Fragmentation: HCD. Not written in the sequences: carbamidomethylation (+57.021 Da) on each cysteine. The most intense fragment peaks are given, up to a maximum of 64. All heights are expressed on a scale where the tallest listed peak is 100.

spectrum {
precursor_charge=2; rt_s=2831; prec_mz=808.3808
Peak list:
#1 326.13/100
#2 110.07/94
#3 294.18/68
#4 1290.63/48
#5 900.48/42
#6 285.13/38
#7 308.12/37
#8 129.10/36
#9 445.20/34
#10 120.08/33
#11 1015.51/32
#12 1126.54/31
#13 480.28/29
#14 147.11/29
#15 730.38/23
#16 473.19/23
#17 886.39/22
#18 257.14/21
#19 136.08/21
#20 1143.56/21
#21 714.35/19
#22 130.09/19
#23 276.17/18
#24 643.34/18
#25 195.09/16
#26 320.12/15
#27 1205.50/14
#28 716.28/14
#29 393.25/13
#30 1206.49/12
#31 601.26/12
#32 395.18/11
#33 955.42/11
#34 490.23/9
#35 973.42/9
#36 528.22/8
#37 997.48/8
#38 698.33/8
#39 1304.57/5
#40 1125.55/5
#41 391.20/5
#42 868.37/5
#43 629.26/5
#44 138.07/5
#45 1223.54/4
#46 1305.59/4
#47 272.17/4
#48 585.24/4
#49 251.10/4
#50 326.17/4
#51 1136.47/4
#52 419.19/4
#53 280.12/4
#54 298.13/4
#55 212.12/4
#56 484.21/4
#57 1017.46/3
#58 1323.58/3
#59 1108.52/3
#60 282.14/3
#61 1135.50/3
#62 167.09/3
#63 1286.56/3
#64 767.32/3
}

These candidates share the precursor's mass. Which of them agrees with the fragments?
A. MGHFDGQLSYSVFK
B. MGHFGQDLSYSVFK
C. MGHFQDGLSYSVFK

Option C: MGHFQDGLSYSVFK. For the b and y ions, the match counts are 15 for A, 15 for B and 18 for C.

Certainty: 99%
Peak identities:
* 110.07 = imm H
* 120.08 = imm F
* 129.10 = y1-H2O
* 130.09 = y1-NH3
* 136.08 = imm Y
* 147.11 = y1
* 167.09 = int(GH-CO)
* 195.09 = int(GH)
* 251.10 = int(SY)
* 257.14 = int(HF-CO)
* 276.17 = y2-H2O
* 285.13 = int(HF)
* 294.18 = y2
* 298.13 = a3
* 308.12 = b3-H2O
* 326.13 = b3
* 393.25 = y3
* 445.20 = a4
* 473.19 = b4
* 480.28 = y4
* 528.22 = int(HFQD)
* 601.26 = b5
* 643.34 = y5
* 714.35 = y12++
* 716.28 = b6
* 730.38 = y6
* 868.37 = b8-H2O
* 886.39 = b8
* 900.48 = y8
* 955.42 = b9-H2O
* 973.42 = b9
* 1015.51 = y9
* 1125.55 = y10-H2O
* 1126.54 = y10-NH3
* 1136.47 = b10
* 1143.56 = y10
* 1205.50 = b11-H2O
* 1206.49 = b11-NH3
* 1290.63 = y11
* 1304.57 = b12-H2O